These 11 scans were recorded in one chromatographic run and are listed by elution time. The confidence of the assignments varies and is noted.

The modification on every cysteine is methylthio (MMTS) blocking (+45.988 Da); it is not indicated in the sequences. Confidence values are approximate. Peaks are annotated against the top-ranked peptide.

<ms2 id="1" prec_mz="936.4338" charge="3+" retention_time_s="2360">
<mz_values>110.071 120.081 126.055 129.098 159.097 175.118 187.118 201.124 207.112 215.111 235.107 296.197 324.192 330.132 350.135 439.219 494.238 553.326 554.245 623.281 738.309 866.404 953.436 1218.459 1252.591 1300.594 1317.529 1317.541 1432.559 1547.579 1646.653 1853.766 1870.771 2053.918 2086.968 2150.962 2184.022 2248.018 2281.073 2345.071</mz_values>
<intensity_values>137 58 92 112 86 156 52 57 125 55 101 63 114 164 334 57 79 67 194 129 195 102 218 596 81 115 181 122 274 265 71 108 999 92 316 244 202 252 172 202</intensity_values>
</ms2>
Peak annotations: 175.118 (y1) | 439.219 (y7 2+) | 1300.594 (y10) | 2053.918 (y16) | 2150.962 (y17) | 2248.018 (y18) | 2345.071 (y19) | 235.107 (b2) | 350.135 (b3) | 1252.591 (b21 2+) | 2086.968 (y17-CH4SO) | 2184.022 (y18-CH4SO) | 2281.073 (y19-CH4SO) | 207.112 (a2) | 110.071 (imm. H) | 120.081 (imm. F)
Match: SFDIPPPPM[Oxidation]DKEHPYYQNISMER
Probability: 85%
Could also be: none
Mods: oxidation on M9 | Protein: Phosphoglycerate mutase (EOD39_19926, A0A444UWU5) | Order not fixed by the main ion series: S1-F2, P8-H13, P14-Y16, Q17-M21

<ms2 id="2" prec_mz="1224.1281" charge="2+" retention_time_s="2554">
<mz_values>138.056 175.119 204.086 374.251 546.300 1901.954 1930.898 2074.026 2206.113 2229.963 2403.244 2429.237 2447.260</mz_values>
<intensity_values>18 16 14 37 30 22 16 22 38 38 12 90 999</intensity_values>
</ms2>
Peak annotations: 175.119 (y1) | 374.251 (y3) | 546.300 (y5) | 2206.113 (y21) | 1901.954 (b19) | 2074.026 (b21) | 2447.260 (parent)
Match: AAVPSGASTGIYEALELRDGDKAR
Probability: 60%
Could also be: none

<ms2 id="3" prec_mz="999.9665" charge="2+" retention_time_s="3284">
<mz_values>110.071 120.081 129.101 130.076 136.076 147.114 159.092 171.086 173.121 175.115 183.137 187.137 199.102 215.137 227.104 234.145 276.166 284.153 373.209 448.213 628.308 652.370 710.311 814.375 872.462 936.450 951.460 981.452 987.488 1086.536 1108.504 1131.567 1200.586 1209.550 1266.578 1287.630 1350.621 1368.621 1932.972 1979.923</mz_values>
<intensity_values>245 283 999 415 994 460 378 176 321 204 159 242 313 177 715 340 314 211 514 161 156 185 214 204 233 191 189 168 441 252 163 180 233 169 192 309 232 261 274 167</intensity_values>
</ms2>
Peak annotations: 147.114 (y1) | 234.145 (y2) | 951.460 (y8) | 129.101 (y1-H2O) | 120.081 (imm. F) | 136.076 (imm. Y)
Match: [Gln->pyro-Glu]-QTIESSQGAYQEAFEISK
Probability: 55%
Could also be: RM[Oxidation]AQLVRNVGSETSECR via the M+1 peak (confidence 5%)

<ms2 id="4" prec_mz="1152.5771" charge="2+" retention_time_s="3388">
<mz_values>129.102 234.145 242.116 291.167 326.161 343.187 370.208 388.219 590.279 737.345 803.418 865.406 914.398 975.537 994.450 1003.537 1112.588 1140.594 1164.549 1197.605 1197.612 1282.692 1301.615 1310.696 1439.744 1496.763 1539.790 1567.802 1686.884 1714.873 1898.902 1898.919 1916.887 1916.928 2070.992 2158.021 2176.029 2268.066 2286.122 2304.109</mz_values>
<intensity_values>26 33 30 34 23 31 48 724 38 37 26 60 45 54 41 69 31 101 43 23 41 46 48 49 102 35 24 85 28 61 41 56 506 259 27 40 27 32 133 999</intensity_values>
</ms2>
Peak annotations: 234.145 (y2) | 291.167 (y3) | 388.219 (y4) | 590.279 (y6) | 737.345 (y7) | 865.406 (y9) | 994.450 (y10) | 1164.549 (y12) | 1301.615 (y13) | 343.187 (b2) | 803.418 (b6) | 1003.537 (b8) | 1140.594 (b9) | 1197.612 (b10) | 1310.696 (b11) | 1439.744 (b12) | 1496.763 (b13) | 1567.802 (b14) | 1714.873 (b15) | 1916.928 (b17) | 2070.992 (b19) | 2158.021 (b20) | 129.102 (y1-H2O) | 370.208 (y4-H2O) | 326.161 (b2-NH3) | 1898.919 (b17-H2O) | 975.537 (a8) | 1686.884 (a15)
Match: WRYPSLSIHGIEGAFSDPGSK
Probability: 99%
Could also be: none
Mods: none | Protein: Beta-Ala-His dipeptidase (EOD39_5333, A0A444UEL7) | Order not fixed by the main ion series: W1-R2, Y3-L6, S7-I8, S16-D17

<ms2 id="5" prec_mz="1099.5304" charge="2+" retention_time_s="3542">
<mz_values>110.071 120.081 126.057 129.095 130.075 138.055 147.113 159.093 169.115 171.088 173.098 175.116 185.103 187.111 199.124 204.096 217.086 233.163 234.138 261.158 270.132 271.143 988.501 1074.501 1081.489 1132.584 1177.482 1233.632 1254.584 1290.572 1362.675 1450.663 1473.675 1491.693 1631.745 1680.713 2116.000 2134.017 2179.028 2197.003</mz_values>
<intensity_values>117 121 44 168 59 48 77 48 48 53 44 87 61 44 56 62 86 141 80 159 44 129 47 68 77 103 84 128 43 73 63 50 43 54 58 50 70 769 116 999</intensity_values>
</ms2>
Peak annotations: 147.113 (y1) | 1132.584 (y11) | 1233.632 (y12) | 1362.675 (y13) | 261.158 (b2) | 233.163 (a2) | 120.081 (imm. F)
Match: FIIEGM[Oxidation]EETGSNGLDELISK
Probability: 90%
Could also be: none
Mods: oxidation on M6 | Order not fixed by the main ion series: F1-I2, I3-E7, G10-S19

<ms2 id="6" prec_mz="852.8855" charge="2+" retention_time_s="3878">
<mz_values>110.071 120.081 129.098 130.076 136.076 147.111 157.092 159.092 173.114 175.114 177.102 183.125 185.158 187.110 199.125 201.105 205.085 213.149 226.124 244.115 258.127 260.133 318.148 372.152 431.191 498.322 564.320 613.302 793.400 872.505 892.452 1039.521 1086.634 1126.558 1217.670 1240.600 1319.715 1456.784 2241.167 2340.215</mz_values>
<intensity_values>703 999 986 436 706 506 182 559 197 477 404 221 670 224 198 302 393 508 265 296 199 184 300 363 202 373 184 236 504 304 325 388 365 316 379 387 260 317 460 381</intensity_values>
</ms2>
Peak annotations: 564.320 (y4) | 892.452 (y7) | 1039.521 (y8) | 1126.558 (y9) | 1240.600 (y10) | 318.148 (b3) | 120.081 (imm. F)
Match: M[Oxidation]GIM[Oxidation]NSFVNDIFER
Probability: 90%
Could also be: none
Mods: oxidation on M1 and oxidation on M4 | Order not fixed by the main ion series: M1-I3, V8-D10, I11-R14

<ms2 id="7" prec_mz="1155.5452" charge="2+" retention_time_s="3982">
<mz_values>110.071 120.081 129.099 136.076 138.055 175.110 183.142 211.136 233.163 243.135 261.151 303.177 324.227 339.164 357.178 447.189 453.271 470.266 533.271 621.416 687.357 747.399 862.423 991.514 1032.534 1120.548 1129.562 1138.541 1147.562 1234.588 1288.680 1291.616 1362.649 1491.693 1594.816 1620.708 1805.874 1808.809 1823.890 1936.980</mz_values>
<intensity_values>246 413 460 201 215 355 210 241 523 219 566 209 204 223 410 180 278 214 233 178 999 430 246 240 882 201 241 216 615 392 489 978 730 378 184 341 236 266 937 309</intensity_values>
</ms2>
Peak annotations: 303.177 (y2) | 533.271 (y4) | 747.399 (y6) | 862.423 (y7) | 1032.534 (y9) | 1129.562 (y10-NH3) | 233.163 (a2) | 120.081 (imm. F)
Match: FIIEGMEEAGSNGLDTLTEQR
Probability: 90%
Could also be: none
Mods: none | Order not fixed by the main ion series: F1-N12, G13-L14, T16-L17, T18-E19, Q20-R21

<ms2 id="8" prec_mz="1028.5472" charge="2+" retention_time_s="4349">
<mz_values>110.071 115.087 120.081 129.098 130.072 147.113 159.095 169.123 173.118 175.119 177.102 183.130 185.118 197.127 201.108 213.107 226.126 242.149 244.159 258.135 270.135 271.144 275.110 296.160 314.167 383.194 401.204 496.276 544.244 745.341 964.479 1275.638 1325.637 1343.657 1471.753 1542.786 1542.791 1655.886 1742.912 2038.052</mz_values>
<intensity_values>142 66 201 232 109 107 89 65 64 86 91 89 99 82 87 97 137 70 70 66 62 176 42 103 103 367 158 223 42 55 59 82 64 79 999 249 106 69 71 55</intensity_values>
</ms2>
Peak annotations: 147.113 (y1) | 745.341 (y7) | 1275.638 (y11) | 1471.753 (y13) | 1542.791 (y14) | 1655.886 (y15) | 1742.912 (y16) | 314.167 (b3) | 401.204 (b4) | 296.160 (b3-H2O) | 383.194 (b4-H2O) | 496.276 (b5-H2O) | 197.127 (internal PV) | 120.081 (imm. F)
Match: [Acetyl]-ASLSLAPVNIFRPGADEEK
Probability: 90%
Could also be: none
Mods: acetylation on the N-terminus | Order not fixed by the main ion series: A1-L3, P7-V8, N9-R12, P13-E18

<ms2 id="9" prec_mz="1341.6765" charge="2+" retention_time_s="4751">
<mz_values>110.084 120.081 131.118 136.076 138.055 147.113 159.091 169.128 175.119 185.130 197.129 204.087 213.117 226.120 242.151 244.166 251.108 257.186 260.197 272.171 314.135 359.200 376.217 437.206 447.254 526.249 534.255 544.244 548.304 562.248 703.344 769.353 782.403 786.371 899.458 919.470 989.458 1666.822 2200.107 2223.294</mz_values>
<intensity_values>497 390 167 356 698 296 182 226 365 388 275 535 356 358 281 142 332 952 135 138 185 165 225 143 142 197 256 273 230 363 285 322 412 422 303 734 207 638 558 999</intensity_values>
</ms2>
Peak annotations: 147.113 (y1) | 376.217 (y3) | 447.254 (y4) | 548.304 (y5) | 782.403 (y7) | 919.470 (y8) | 1666.822 (y15) | 703.344 (b6) | 786.371 (b7-H2O) | 899.458 (b8-H2O) | 437.206 (internal YTAT) | 120.081 (imm. F) | 136.076 (imm. Y)
Match: VINDNFTIVEGLM[Oxidation]TTVHAYTATQK
Probability: 90%
Could also be: none
Mods: oxidation on M13 | Order not fixed by the main ion series: V1-F6, T7-V9, E10-V16, A18-Y19, T22-Q23

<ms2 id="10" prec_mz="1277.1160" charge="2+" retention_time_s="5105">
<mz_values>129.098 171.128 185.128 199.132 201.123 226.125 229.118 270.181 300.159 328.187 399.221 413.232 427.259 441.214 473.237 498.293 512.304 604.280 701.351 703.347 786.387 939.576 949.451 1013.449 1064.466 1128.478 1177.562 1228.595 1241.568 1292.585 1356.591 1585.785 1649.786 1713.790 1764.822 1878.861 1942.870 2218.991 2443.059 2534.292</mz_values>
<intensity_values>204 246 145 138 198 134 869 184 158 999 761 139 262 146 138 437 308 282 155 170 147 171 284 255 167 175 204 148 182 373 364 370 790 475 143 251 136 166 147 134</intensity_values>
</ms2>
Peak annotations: 441.214 (y3) | 604.280 (y4) | 703.347 (y5) | 1013.449 (y7) | 1128.478 (y8) | 1241.568 (y9) | 1356.591 (y10) | 1713.790 (y13) | 1942.870 (y15) | 229.118 (b2) | 328.187 (b3) | 427.259 (b4) | 498.293 (b5) | 786.387 (y6-CH4SO) | 949.451 (y7-CH4SO) | 1177.562 (y9-CH4SO) | 1292.585 (y10-CH4SO) | 1649.786 (y13-CH4SO) | 1764.822 (y14-CH4SO) | 1878.861 (y15-CH4SO) | 201.123 (a2) | 185.128 (internal AI) | 270.181 (internal VVA) | 399.221 (internal EVVA) | 473.237 (internal DPFI) | 701.351 (internal PFIDLD)
Match: VEVVAINDPFIDLDYM[Oxidation]VYM[Oxidation]FK
Probability: 99%
Could also be: none
Mods: oxidation on M16 and oxidation on M19 | Order not fixed by the main ion series: V1-E2, N7-D8, P9-I11, Y15-M16, M19-K21

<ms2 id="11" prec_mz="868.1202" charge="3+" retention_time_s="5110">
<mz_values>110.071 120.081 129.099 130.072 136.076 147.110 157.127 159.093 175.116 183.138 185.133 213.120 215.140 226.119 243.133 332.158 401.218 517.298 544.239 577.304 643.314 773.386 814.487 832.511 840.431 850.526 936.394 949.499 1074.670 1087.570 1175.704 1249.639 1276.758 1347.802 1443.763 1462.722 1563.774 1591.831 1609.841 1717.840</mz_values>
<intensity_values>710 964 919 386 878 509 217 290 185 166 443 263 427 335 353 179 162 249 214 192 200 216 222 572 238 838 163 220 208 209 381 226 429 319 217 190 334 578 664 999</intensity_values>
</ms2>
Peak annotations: 175.116 (y1) | 814.487 (y7) | 1087.570 (y10) | 1717.840 (b17) | 136.076 (imm. Y)
Match: ALAMLPTIIADNAGYDSADLVAQLR
Probability: 60%
Could also be: none

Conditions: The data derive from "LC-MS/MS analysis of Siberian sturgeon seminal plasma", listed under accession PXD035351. The sample comes from Acipenser baerii. Experimental condition: material: seminal plasma; treatment: LH-RH injection. Digestion was done with trypsin. Which instrument? Orbitrap Exploris 480.